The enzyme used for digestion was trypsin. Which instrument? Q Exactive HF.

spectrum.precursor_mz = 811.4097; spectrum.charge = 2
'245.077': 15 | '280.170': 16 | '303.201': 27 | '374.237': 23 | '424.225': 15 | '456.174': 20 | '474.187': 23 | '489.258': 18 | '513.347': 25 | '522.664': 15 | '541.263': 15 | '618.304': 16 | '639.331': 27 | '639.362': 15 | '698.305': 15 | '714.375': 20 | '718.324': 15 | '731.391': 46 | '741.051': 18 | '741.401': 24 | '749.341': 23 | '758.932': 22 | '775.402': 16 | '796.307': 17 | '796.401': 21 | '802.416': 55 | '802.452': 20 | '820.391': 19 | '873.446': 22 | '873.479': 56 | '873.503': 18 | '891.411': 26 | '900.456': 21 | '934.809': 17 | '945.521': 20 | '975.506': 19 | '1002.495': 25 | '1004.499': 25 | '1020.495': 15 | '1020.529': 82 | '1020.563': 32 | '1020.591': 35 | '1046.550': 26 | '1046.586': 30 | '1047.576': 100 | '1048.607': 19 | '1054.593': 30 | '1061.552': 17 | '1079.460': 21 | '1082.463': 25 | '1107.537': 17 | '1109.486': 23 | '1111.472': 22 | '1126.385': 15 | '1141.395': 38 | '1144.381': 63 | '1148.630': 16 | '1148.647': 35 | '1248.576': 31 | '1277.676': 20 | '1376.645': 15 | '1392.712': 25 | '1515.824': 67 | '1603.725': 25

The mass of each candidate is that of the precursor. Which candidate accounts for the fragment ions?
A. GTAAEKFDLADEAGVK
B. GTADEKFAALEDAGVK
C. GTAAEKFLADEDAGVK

Candidate B: GTADEKFAALEDAGVK. Matched b and y ions stand at 9 for A, 19 for B and 8 for C.

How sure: almost certain, 99%
Peak identities:
303.201	y3
374.237	y4
489.258	y5
618.304	y6
731.391	y7
802.416	y8
873.479	y9
1020.529	y10
1148.630	y11
1277.676	y12
639.331	y12^2+
1392.712	y13
474.187	b5
749.341	b7
820.391	b8
891.411	b9
1004.499	b10
1248.576	b12
1376.645	b14
714.375	y7-NH3
456.174	b5-H2O